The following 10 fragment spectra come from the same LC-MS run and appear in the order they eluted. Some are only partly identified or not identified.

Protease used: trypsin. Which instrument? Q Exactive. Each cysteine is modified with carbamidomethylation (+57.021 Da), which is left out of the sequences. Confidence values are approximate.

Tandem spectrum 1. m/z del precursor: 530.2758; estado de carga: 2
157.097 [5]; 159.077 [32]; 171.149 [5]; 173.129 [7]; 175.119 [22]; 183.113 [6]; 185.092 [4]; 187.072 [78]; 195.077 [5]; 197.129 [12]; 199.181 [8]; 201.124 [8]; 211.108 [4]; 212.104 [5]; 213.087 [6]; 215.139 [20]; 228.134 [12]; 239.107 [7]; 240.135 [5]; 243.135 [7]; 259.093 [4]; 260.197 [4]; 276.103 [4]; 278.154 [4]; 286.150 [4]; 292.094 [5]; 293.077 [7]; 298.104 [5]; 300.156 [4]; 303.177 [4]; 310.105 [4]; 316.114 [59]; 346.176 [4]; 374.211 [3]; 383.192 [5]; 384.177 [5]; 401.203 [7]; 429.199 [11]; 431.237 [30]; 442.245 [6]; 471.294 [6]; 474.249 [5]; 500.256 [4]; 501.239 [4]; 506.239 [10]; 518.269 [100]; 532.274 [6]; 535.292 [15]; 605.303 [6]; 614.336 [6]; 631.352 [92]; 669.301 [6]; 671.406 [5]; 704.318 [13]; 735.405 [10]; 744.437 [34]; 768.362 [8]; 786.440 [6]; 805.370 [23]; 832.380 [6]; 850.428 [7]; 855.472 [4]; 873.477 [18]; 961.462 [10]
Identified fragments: y(1) +R = 175.119, y(2) +Q = 303.177, y(3) +A = 374.211, y(4) +G = 431.237, y(5) +S = 518.269, y(6) +I = 631.352, y(7) +I = 744.437, y(8) +E = 873.477, b(2) +GE = 187.072, b(3) +E = 316.114, b(4) +I = 429.199, y(2)-NH3 = 286.150, y(5)-H2O = 500.256, y(5)-NH3 = 501.239, y(8)-H2O = 855.472, b(3)-H2O = 298.104, a(2) = 159.077, a(4) = 401.203, internal-IS-CO = 173.129, internal-IS-H2O = 183.113, internal-IS = 201.124, internal-EI-CO = 215.139, internal-EI = 243.135, internal-EE = 259.093
Possible peptides:
  GEEIISGAQR 0.98

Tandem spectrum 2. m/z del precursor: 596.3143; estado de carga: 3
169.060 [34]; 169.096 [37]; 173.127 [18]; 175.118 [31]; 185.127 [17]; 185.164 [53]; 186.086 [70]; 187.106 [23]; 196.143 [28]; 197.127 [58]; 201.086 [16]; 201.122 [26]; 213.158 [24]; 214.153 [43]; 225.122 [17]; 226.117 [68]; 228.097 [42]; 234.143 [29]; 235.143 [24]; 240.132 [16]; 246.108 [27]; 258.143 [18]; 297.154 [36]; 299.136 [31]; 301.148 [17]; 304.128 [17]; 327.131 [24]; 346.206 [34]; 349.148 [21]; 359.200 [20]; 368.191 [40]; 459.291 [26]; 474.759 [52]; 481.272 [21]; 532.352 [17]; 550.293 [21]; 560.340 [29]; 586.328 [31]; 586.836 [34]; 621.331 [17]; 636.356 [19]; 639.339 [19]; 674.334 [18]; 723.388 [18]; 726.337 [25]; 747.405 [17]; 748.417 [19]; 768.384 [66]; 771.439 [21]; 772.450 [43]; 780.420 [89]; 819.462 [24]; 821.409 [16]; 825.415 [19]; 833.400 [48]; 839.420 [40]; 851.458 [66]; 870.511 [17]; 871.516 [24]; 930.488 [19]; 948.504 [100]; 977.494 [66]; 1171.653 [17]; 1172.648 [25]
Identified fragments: y(2) +SK = 234.143, b(3) +AAP = 240.132, b(7) = 550.293, b(8) +A = 621.331
Possible peptides:
  AAPAAPAAPAAPAAAAAGSPSK 0.25

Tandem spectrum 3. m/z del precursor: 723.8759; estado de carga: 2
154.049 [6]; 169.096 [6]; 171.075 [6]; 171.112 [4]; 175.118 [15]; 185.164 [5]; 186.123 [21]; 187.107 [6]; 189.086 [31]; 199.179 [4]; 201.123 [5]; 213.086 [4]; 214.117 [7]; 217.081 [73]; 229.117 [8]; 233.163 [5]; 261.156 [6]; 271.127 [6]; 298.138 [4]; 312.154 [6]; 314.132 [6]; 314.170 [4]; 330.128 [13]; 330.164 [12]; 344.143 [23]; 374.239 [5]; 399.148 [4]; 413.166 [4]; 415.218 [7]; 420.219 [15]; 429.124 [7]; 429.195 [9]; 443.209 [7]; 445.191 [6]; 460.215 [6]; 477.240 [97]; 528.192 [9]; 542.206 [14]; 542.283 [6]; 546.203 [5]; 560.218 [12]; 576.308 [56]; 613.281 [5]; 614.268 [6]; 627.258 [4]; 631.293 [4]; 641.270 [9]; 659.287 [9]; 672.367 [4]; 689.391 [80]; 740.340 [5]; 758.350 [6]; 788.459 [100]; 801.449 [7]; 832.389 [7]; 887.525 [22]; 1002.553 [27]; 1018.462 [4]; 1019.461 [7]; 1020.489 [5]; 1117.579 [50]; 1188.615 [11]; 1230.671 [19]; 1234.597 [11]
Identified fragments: y(1) +R = 175.118, y(4) +GST = 420.219, y(5) +G = 477.240, y(6) +V = 576.308, y(7) +L = 689.391, y(8) +V = 788.459, y(9) +V = 887.525, y(10) +D = 1002.553, y(11) +D = 1117.579, y(12) +I = 1230.671, b(2) +SE = 217.081, b(3) +I = 330.164, b(4) +D = 445.191, b(5) +D = 560.218, b(6) +V = 659.287, b(7) +V = 758.350, y(5)-NH3 = 460.215, y(7)-NH3 = 672.367, b(3)-H2O = 312.154, b(5)-H2O = 542.206, b(6)-H2O = 641.270, b(7)-H2O = 740.340, a(2) = 189.086, a(6) = 631.293, internal-ID-CO = 201.123, internal-VGG = 214.117, internal-ID = 229.117, internal-DVV = 314.170, internal-DDV = 330.128, internal-IDD = 344.143, internal-DDVV = 429.195, internal-IDDV = 443.209
Possible peptides:
  SEIDDVVLVGGSTR 0.99

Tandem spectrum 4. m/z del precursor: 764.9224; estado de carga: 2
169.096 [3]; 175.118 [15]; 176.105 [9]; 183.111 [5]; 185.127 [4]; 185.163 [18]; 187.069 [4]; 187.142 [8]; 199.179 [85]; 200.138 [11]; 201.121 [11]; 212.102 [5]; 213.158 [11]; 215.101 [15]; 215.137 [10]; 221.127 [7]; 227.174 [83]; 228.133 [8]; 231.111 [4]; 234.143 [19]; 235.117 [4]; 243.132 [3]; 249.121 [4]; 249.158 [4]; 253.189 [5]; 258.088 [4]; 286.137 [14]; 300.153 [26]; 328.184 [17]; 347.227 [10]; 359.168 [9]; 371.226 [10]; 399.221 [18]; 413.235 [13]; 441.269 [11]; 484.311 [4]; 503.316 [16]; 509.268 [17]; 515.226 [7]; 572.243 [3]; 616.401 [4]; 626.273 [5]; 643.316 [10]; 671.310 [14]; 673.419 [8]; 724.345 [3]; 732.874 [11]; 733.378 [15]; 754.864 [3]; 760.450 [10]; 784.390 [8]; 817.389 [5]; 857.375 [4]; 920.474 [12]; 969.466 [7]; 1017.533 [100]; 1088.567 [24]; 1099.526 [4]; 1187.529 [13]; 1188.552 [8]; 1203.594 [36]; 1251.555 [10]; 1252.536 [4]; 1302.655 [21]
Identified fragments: y(2) +SK = 234.143, y(3) +I = 347.227, y(5) +GV = 503.316, y(6) +L = 616.401, y(7) +G = 673.419, y(8) +S = 760.450, y(9) +C = 920.474, y(10) +P = 1017.533, y(10)^2 = 509.268, y(11) +A = 1088.567, y(12) +D = 1203.594, b(2) +VL = 213.158, b(4) +LD = 441.269, a(2) = 185.163, internal-GLG = 228.133, internal-LDA = 300.153, internal-LLDA = 413.235, internal-PCSGL = 515.226, internal-PCSGLG = 572.243
Possible peptides:
  VLLDAPCSGLGVISK 0.99

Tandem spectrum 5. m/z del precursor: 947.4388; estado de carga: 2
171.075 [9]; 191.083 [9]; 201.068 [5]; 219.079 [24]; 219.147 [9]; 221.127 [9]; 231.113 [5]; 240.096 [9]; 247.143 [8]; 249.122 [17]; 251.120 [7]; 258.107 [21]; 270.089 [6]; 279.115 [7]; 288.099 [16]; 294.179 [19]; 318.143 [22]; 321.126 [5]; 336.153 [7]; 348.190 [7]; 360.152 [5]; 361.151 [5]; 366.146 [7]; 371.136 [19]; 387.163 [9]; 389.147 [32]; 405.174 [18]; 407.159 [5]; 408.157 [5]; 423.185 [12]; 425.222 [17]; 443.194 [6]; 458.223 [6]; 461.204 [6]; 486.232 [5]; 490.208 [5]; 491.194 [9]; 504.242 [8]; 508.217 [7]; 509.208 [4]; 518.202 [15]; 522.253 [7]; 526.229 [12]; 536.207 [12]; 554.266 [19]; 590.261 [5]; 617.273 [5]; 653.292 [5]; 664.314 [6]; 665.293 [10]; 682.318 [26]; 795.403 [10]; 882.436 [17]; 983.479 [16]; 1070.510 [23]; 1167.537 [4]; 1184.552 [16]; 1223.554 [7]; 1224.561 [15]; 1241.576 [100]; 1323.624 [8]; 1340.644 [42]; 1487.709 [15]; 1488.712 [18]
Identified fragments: y(2) +FK = 294.179, y(7) = 882.436, y(8) +T = 983.479, y(9) +S = 1070.510, y(10) +N = 1184.552, y(11) +G = 1241.576, y(12) +V = 1340.644, y(13) +F = 1487.709, b(2) +M(+15.99)A = 219.079, b(4) +ST = 407.159, b(6) +FV = 653.292, y(10)-NH3 = 1167.537, y(11)-H2O = 1223.554, y(12)-NH3 = 1323.624, b(2)-H2O = 201.068, b(3)-H2O = 288.099, b(4)-H2O = 389.147, a(2) = 191.083, internal-FV-CO = 219.147, internal-TF-CO = 221.127, internal-TF-H2O = 231.113, internal-QE-H2O = 240.096, internal-FV = 247.143, internal-TF = 249.122, internal-QE = 258.107, internal-STF-H2O = 318.143, internal-STF = 336.153, internal-TFV = 348.190, y(13)+i = 1488.712
Possible peptides:
  M(+15.99)ASTFVGNSTAIQEM(+15.99)FK 0.99

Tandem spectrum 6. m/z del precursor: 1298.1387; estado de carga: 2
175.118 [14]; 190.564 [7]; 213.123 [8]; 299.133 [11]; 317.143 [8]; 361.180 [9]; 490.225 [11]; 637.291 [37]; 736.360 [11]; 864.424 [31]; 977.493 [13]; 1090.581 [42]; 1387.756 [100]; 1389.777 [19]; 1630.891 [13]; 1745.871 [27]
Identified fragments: y(1) +R = 175.118, y(3) +GE = 361.180, y(4) +E = 490.225, y(5) +F = 637.291, y(6) +V = 736.360, y(7) +Q = 864.424, y(8) +I = 977.493, y(9) +L = 1090.581, y(12) +PTV = 1387.756, b(3) +SQT = 317.143, b(3)-H2O = 299.133
Possible peptides:
  SQTFSTAQDNQPTVLIQVFEGER 0.90

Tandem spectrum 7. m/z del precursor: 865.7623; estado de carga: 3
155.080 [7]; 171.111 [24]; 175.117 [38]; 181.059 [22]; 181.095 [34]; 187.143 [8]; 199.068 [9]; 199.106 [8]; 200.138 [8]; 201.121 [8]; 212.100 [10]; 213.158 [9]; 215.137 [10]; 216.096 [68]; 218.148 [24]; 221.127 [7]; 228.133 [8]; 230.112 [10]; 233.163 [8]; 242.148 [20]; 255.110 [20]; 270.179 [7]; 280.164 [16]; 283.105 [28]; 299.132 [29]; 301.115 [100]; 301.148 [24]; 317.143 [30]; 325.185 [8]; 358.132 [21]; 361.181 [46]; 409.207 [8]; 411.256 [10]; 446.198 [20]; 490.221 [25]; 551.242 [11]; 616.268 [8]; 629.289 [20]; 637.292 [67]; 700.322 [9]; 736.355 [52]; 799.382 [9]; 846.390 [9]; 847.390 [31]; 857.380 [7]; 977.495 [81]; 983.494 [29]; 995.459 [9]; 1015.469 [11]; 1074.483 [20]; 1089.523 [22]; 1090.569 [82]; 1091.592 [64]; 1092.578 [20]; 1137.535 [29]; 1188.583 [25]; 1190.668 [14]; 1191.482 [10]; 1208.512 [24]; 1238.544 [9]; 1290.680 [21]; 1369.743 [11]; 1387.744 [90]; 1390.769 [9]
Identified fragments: y(1) +R = 175.117, y(3) +GE = 361.181, y(3)^2 = 181.095, y(4) +E = 490.221, y(5) +F = 637.292, y(6) +V = 736.355, y(8) +IQ = 977.495, y(12) = 1387.744, b(2) +SQ = 216.096, b(3) +T = 317.143, b(5) +FS = 551.242, b(11) = 1208.512, y(7)-NH3 = 847.390, y(12)-H2O = 1369.743, b(2)-NH3 = 199.068, b(3)-H2O = 299.132, b(4)-H2O = 446.198, b(11)-NH3 = 1191.482, internal-PT-CO = 171.111, internal-PT = 199.106, internal-QV-CO = 200.138, internal-TV = 201.121, internal-QT-H2O = 212.100, internal-VL = 213.158, internal-QV = 228.133, internal-QT = 230.112, internal-IQ = 242.148, internal-TAQ = 301.148, internal-QDN = 358.132, internal-PTVL = 411.256
Possible peptides:
  SQTFSTAQDNQPTVLIQVFEGER 0.99

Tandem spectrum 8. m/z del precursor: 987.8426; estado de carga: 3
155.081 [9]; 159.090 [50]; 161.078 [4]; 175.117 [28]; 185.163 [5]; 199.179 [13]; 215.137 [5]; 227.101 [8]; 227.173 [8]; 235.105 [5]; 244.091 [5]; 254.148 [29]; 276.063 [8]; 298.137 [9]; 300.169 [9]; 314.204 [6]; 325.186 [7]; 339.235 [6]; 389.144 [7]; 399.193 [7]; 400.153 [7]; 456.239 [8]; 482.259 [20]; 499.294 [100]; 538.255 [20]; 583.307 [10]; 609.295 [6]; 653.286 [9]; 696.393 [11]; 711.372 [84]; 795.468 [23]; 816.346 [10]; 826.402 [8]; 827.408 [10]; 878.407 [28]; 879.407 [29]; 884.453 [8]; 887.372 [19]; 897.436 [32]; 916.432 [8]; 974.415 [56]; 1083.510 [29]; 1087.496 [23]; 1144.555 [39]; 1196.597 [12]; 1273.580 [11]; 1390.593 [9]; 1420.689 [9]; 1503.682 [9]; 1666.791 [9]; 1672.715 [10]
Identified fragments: y(1) +R = 175.117, y(4) +PNI = 499.294, y(6) +PD = 711.372, y(7) +D = 826.402, y(8) +A = 897.436, y(9) +W = 1083.510, y(10) +L = 1196.597, b(2) +IL = 227.173, b(6) = 696.393, b(7) +V = 795.468, b(11)^2 = 583.307, a(2) = 199.179, internal-CD = 276.063, internal-LW = 300.169, internal-PNI = 325.186, internal-LCD = 389.144, imm. W = 159.090
Possible peptides:
  ILRPTDVPDTGLLCDVLWADPDPNIR 0.90

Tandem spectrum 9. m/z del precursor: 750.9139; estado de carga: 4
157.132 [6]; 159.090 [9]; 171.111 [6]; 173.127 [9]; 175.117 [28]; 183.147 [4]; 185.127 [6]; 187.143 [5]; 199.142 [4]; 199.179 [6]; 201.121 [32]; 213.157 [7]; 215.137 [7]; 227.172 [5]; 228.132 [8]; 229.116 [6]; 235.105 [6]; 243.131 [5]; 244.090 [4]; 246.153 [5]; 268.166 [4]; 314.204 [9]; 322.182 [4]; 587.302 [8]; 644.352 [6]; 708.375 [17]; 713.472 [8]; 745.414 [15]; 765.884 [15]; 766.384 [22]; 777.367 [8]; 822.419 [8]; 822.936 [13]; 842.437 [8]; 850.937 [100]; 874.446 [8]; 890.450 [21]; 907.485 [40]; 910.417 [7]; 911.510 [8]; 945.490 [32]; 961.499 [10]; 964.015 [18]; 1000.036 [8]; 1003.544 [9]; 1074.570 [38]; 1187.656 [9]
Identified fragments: y(1) +R = 175.117, y(2) +A = 246.153, y(6) = 713.472, y(10)^2 = 587.302, y(12)^2 +EL = 708.375, y(13)^2 +D = 765.884, y(14)^2 +L = 822.419, y(15)^2 +G = 850.937, y(16)^2 +L = 907.485, y(17)^2 +I = 964.015, b(6) = 777.367, b(7) +I = 890.450, b(8) +I = 1003.544, b(9) +A = 1074.570, b(10) +I = 1187.656, y(15)-NH3^2 = 842.437, internal-IA-CO = 157.132, internal-LG = 171.111, internal-LS-CO = 173.127, internal-IA = 185.127, internal-VV = 199.142, internal-II-CO = 199.179, internal-LS = 201.121, internal-LV = 213.157, internal-EL-CO = 215.137, internal-II = 227.172, internal-DI = 229.116, internal-EL = 243.131, internal-QD = 244.090, y(13)^2+i = 766.384
Possible peptides:
  YKELQDIIAILGLDELSEEDRLVVAR 0.90

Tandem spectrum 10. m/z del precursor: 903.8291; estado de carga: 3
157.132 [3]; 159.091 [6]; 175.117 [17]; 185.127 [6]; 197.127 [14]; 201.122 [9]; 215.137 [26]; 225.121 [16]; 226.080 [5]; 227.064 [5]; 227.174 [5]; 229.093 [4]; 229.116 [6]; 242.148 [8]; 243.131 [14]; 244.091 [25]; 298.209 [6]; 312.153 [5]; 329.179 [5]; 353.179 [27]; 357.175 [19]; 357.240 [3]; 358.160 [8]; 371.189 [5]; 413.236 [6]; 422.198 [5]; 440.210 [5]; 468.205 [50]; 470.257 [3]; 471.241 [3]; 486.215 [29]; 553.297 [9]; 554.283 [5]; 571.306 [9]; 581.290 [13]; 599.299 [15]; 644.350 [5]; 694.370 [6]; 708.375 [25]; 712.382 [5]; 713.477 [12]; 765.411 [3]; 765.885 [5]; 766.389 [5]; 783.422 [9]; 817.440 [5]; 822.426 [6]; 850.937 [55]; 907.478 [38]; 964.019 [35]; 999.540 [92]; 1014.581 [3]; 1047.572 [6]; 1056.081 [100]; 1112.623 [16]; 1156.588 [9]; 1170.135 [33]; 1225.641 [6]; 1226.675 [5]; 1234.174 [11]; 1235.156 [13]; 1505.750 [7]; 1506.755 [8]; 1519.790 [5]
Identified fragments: y(1) +R = 175.117, y(6) = 713.477, y(6)^2 = 357.240, y(12)^2 = 708.375, y(13)^2 +D = 765.885, y(14)^2 +L = 822.426, y(15)^2 +G = 850.937, y(16)^2 +L = 907.478, y(17)^2 +I = 964.019, y(18)^2 +A = 999.540, y(19)^2 +I = 1056.081, y(20)^2 +I = 1112.623, y(21)^2 +D = 1170.135, y(22)^2 +Q = 1234.174, b(2) +EL = 243.131, b(3) +Q = 371.189, b(4) +D = 486.215, b(5) +I = 599.299, b(6) +I = 712.382, b(7) +A = 783.422, y(10)-NH3 = 1156.588, y(19)-NH3^2 = 1047.572, y(22)-NH3^2 = 1225.641, b(2)-H2O = 225.121, b(3)-H2O = 353.179, b(4)-H2O = 468.205, b(5)-H2O = 581.290, b(6)-H2O = 694.370, b(7)-H2O = 765.411, b(7)-NH3 = 766.389, a(2) = 215.137, a(5) = 571.306, internal-IA-CO = 157.132, internal-IA = 185.127, internal-LS = 201.122, internal-II = 227.174, internal-DI = 229.116, internal-LQ = 242.148, internal-QD = 244.091, internal-IIA = 298.209, internal-LQD = 357.175, internal-LDE = 358.160, internal-DIIA = 413.236, internal-LQDI = 470.257, internal-LDEL = 471.241
Possible peptides:
  ELQDIIAILGLDELSEEDRLVVAR 0.99